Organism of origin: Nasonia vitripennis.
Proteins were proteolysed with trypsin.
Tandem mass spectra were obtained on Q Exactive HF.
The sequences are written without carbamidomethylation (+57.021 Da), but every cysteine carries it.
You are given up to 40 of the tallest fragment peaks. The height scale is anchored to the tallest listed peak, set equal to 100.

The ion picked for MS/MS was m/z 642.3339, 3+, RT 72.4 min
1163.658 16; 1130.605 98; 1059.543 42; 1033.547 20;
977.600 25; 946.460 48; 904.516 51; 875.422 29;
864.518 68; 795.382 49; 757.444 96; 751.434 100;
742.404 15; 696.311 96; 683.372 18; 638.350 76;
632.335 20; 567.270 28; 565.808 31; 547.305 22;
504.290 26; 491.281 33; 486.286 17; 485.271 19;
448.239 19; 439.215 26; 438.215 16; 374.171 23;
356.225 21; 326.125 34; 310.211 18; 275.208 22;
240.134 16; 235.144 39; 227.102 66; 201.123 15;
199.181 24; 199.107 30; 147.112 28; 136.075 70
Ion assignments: 147.112 (y(1) +K), 448.239 (y(4) +VSD), 547.305 (y(5) +V), 757.444 (y(7) +PL), 904.516 (y(8) +F), 1033.547 (y(9) +E), 1130.605 (y(10) +P), 565.808 (y(10)++), 326.125 (b(3) +GHM), 439.215 (b(4) +I), 567.270 (b(5) +Q), 696.311 (b(6) +E), 795.382 (b(7) +V), 199.107 (int PE-CO), 227.102 (int PE), 310.211 (int PLV), 374.171 (int PEF), 683.372 (int PEFPLV)
Rank 1: GHMIQEVPEFPLVVSDK
Est. probability: 0.99
Mods: none; Elemental formula: C87H137N21O26S; Calculated mass: 1923.9764 Da; Error: +1.8 ppm; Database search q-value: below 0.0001; Protein: Large ribosomal subunit protein uL4 C-terminal domain-containing protein (100114585, A0A7M7G9F4); Position in protein: 143-159; Species: Nasonia vitripennis